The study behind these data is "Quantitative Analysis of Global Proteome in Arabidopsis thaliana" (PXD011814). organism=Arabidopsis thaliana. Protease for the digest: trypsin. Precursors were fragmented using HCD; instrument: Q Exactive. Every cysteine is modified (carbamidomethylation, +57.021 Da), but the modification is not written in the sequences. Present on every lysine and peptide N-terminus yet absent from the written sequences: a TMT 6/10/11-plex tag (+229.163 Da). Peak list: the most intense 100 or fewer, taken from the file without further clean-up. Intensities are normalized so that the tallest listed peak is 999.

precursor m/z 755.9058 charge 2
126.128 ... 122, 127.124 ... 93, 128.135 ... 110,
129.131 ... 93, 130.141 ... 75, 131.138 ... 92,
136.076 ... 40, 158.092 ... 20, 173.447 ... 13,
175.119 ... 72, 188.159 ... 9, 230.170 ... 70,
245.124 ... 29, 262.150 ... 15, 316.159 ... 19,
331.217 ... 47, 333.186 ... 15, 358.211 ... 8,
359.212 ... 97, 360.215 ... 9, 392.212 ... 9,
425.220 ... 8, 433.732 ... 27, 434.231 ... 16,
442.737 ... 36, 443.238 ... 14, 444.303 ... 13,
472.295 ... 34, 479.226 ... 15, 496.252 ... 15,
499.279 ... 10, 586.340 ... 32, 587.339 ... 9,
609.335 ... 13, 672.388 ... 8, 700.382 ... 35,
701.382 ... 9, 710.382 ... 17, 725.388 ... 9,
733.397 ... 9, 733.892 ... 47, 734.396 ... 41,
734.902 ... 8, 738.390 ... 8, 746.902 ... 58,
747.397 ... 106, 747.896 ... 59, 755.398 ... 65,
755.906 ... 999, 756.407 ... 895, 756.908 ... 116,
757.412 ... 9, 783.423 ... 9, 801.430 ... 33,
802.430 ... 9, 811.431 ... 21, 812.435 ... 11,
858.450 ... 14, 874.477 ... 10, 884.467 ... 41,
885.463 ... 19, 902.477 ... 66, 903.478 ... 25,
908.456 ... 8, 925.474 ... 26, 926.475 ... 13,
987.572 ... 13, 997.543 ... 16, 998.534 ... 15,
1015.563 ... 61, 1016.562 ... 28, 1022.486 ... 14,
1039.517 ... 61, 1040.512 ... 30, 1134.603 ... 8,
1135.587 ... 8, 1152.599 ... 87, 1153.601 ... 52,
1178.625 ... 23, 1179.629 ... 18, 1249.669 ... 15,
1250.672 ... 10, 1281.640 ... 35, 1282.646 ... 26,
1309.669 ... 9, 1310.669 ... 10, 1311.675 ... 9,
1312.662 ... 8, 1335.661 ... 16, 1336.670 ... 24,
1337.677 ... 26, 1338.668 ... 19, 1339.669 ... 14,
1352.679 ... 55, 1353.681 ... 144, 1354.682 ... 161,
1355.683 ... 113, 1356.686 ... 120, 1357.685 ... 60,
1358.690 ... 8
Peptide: ELNNTTLYASR
Probability: 99%
Close rivals: none
Theoretical neutral mass: 1509.7990 Da
Precursor mass error: -1.3 ppm
Matched intensity: 77%
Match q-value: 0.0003
From protein: Lipoxygenase 2, chloroplastic (LOX2, P38418)
Location: 479-489
Protein's organism: Arabidopsis thaliana
Precursor neutral mass: 1509.797 Da
Fragment assignments:
- 755.906: precursor++
- 756.407: precursor++ 13C
- 126.128: tag reporter
- 756.908: precursor++ 13C2
- 128.135: tag reporter
- 747.397: precursor-NH3++
- 359.212: b1
- 129.131: tag reporter
- 127.124: tag reporter
- 131.138: tag reporter
- 1152.599: y10
- 130.141: tag reporter
- 175.119: y1
- 230.170: cleaved tag
- 902.477: b6
- 1015.563: b7
- 1039.517: y9
- 747.896: precursor-NH3++ 13C
- 746.902: precursor-H2O++
- 1153.601: y10 13C
- 331.217: a1
- 884.467: b6-H2O
- 136.076: immonium Y
- 700.382: b4
- 472.295: b2
- 801.430: b5
- 586.340: b3
- 1040.512: y9 13C
- 245.124: y2-NH3
- 1016.562: b7 13C
- 925.474: y8
- 903.478: b6 13C
- 1178.625: b8
- 811.431: y7
- 158.092: y1-NH3
- 316.159: y3-NH3
- 1179.629: b8 13C
- 710.382: y6
- 997.543: b7-H2O
- 496.252: y4
- 479.226: y4-NH3
- 333.186: y3
- 262.150: y2
- 1249.669: b9
- 1022.486: y9-NH3
- 926.475: y8 13C
- 609.335: y5
- 987.572: a7
- 444.303: a2
- 812.435: y7 13C
- 874.477: a6
- 1250.672: b9 13C
- 757.412: precursor++ 13C3
- 783.423: b5-H2O
- 701.382: b4 13C
- 587.339: b3 13C
- 360.215: b1 13C
- 802.430: b5 13C
- 672.388: a4